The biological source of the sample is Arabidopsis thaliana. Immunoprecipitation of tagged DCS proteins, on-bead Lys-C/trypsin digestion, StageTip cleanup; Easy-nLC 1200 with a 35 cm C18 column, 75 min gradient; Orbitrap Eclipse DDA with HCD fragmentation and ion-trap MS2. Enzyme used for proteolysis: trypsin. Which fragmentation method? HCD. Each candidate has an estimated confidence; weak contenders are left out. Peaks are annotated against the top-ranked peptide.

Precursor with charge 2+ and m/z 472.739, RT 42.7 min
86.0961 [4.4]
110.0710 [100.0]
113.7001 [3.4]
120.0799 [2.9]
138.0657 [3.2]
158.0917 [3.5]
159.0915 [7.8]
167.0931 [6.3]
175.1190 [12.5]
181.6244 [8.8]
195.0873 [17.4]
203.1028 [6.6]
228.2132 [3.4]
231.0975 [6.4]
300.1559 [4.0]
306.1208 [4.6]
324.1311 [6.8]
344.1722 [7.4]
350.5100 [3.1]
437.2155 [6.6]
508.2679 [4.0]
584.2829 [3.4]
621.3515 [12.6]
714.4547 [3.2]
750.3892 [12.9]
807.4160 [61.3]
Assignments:
m/z 175.12: y1
m/z 508.27: y3
m/z 621.35: y4
m/z 750.39: y5
m/z 807.42: y6
m/z 195.09: b2
m/z 324.13: b3
m/z 437.22: b4
m/z 584.28: b5
m/z 158.09: y1-NH3
m/z 344.17: y2-NH3
m/z 306.12: b3-H2O
m/z 167.09: a2
m/z 300.16: int(GEI)
m/z 86.10: Imm-L/I
m/z 110.07: Imm-H
m/z 120.08: Imm-F
m/z 159.09: Imm-W
First choice: HGEIFWR (secure)
Modifications: none | Calculated mass: 943.4664 Da | Explained intensity: 88% | Backbone bonds with an ion: 6 of 6 | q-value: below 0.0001 | Neutral mass: 943.463 Da | Order not shown by the fragments: none